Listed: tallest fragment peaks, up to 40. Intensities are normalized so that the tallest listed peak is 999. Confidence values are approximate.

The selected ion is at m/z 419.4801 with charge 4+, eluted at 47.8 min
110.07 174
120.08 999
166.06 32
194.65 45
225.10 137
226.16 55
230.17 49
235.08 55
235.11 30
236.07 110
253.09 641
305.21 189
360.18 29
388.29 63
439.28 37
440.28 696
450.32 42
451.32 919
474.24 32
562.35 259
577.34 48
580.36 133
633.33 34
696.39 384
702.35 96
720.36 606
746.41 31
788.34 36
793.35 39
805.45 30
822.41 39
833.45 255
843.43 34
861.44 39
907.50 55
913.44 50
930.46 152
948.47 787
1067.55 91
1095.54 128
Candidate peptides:
  [TMTpro]-DHYLDFEK[TMTpro], 98%
Chemical formula: C65[13C]14H117N13[15N]4O22
Error: +0.2 ppm
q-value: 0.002
Protein: Pleckstrin and Sec7 domain containing 3 (Psd3, A0A8I5Y8H6)
Protein positions: 1219-1226
Order taken from the database: D1-Y3
Explained peaks:
imm(F): 120.08
y1: 451.32
b5: 948.47
b3: 720.36
y2-18: 562.35
b4: 833.45
cleaved tag: 305.21
imm(H): 110.07
b5-18: 930.46
y2: 580.36
b6: 1095.54
b3-18: 702.35
a6: 1067.55
y1^2: 226.16
a4: 805.45

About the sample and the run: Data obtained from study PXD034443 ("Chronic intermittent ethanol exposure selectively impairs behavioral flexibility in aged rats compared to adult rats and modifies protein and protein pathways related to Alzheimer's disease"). In terms of species, the sample is from Rattus norvegicus. Recorded for this sample: material: hippocampus; time: young adult (8 weeks old at start); tmt mix: ethanol gavage and water gavage rats; fraction: 24. Digestion of the proteins employed trypsin. The instrument in this experiment was Q Exactive HF.